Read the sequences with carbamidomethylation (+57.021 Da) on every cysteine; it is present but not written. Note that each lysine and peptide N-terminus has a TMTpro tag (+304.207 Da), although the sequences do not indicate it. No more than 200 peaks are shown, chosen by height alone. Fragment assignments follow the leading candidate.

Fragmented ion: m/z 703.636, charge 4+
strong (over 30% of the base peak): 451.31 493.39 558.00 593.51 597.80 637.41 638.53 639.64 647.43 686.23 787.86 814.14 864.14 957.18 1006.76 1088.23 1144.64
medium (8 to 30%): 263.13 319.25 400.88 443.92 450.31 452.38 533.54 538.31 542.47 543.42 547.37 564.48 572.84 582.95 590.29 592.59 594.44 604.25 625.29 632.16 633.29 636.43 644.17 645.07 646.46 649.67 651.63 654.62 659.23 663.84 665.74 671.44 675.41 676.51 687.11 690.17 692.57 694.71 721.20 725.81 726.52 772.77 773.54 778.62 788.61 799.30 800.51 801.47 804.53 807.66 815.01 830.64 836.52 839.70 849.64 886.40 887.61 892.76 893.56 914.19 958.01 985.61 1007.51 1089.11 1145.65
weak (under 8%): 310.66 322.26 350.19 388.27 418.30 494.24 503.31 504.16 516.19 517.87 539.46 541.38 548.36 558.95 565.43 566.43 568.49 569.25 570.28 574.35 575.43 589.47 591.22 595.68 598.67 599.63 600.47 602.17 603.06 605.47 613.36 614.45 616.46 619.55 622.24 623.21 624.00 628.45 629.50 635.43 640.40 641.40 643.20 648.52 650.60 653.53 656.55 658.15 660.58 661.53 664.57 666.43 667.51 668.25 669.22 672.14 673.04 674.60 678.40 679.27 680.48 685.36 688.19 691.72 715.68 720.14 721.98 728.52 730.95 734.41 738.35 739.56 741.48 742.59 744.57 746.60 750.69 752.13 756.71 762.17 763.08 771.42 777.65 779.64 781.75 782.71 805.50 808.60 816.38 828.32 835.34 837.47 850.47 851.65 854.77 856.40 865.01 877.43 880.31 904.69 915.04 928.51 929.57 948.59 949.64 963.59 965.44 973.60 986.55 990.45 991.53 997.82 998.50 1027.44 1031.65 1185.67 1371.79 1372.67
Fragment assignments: 319.25: y2++, 400.88: y3++, 418.30: b1, 450.31: y4++, 451.31: y1, 452.38: y1 isotope, 543.42: y6++, 547.37: b2, 558.00: b7++, 593.51: b8++, 637.41: y2, 638.53: y2 isotope, 686.23: b9++, 721.20: y9++, 773.54: b4, 800.51: y3, 801.47: y3 isotope, 807.66: b11++, 814.14: y10++, 849.64: y11++, 864.14: b12++, 886.40: b5, 892.76: b13++, 914.19: y12++, 957.18: b14++, 985.61: b6, 986.55: b6 isotope, 1006.76: b15++, 1088.23: b16++, 1185.67: b8, 1371.79: b9, 1372.67: b9 isotope
What it could be:
* LEPELVEAWNQLGEVYWK - almost certain, 99%
Calculated mass: 2810.5140 Da
Matched intensity: 37%
Cleavages seen: 15 of 17
Order not shown by the fragments: P3-E4, N10-Q11

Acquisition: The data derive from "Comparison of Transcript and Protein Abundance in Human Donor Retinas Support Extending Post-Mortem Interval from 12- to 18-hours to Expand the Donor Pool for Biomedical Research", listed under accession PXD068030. Species of origin: Homo sapiens. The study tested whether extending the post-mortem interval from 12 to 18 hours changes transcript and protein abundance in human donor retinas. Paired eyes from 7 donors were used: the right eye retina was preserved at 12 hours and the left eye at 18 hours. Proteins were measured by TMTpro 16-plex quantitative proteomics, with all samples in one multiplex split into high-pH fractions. Recorded for this sample: material: retina (macular punch inferior to fovea); mixed in multiplex: post-mortem interval 12 h and 18 h, 7 donors; fraction: high pH fraction 31% acetonitrile. Enzymatic digestion was performed using trypsin. Instrument: Orbitrap Eclipse (fragmentation by CID). Low-resolution MS/MS; allow 0.5 m/z on fragment masses.